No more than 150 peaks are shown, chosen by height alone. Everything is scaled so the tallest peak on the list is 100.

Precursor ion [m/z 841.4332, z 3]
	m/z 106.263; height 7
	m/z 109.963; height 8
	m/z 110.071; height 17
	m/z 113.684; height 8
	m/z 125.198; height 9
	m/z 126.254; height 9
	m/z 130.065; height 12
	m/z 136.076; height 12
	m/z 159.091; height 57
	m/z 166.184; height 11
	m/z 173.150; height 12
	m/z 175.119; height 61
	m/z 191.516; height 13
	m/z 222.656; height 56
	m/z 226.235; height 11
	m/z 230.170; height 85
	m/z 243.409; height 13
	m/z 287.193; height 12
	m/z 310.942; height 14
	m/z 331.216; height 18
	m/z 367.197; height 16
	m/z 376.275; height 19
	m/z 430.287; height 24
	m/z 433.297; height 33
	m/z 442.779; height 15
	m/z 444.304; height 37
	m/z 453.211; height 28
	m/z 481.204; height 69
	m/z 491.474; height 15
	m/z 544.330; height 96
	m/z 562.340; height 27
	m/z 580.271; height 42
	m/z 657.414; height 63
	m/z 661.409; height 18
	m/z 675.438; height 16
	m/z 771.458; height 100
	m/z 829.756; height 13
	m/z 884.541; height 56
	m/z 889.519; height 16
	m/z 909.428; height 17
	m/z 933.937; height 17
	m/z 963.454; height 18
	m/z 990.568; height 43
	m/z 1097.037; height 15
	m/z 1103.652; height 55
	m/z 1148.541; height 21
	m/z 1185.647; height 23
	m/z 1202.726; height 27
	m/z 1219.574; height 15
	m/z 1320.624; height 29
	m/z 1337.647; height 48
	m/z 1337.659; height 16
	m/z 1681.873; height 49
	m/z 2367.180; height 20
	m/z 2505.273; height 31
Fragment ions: 175.119 [y1]; 444.304 [y3]; 222.656 [y3++]; 1337.647 [y11]; 331.216 [b1]; 430.287 [b2]; 544.330 [b3]; 657.414 [b4]; 771.458 [b5]; 884.541 [b6]; 1185.647 [b8]; 963.454 [y7-NH3]; 1148.541 [y9-NH3]; 1219.574 [y10-NH3]; 1320.624 [y11-NH3]; 136.076 [imm. Y]; 159.091 [imm. W]; 230.170 [cleaved tag]
Suggested sequence: (+229.16)-TVNLNLWDTAGQEEYDRLR - 0.99
Modifications: a TMT 6/10/11-plex tag on the N-terminus
Elemental formula: C107[13C]4H173N30[15N]O36
Intensity explained: 51%
Backbone bonds with an ion: 9 of 18
Neutral mass: 2521.278 Da
Stretches of unproven order: W7-D8, T9-D16, R17-L18

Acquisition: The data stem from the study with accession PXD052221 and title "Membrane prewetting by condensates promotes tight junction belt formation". Origin (species): Canis lupus familiaris. Recorded for this sample: strain: MDCK-II. Proteins were subjected to digestion with trypsin. Run on Orbitrap Fusion Lumos.